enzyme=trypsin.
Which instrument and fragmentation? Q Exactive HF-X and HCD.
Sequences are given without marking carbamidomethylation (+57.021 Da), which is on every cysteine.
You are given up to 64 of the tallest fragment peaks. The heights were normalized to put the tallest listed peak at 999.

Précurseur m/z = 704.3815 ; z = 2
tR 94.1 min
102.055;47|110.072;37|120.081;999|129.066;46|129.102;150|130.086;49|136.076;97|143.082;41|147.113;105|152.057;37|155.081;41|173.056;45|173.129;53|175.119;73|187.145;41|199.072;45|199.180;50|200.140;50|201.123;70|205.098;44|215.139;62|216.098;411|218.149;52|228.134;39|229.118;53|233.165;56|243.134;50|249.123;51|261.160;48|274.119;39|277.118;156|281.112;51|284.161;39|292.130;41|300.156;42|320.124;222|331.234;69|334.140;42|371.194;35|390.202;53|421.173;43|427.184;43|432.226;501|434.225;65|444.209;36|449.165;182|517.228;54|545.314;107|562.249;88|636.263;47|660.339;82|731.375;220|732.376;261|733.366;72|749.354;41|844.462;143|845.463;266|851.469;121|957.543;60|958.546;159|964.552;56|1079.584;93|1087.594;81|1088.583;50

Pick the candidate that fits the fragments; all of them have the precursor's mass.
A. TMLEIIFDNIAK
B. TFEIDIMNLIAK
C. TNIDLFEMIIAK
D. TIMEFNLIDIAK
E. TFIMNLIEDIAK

TNIDLFEMIIAK, option C. Totals of matched b and y ions: 3 for A, 4 for B, 8 for C, 4 for D and 4 for E.

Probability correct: 99%
Explained peaks:
mz,ion
102.055,E immonium
120.081,F immonium
129.102,y1-H2O
130.086,y1-NH3
147.113,y1
199.072,b2-NH3
200.140,y2-H2O
201.123,y2-NH3
216.098,b2
218.149,y2
331.234,y3
390.202,LFE internal
427.184,b4-NH3
444.209,b4
851.469,y7
964.552,y8
1079.584,y9
Likely co-fragmented peptide: DGFELIADLPGMK (2+, m/z 703.35): b2 173.056, b3 320.124, y4 432.226, b4 449.165, y5 545.314, b5 562.249, y6 660.339, y7 731.375, y8 844.462, y9 957.543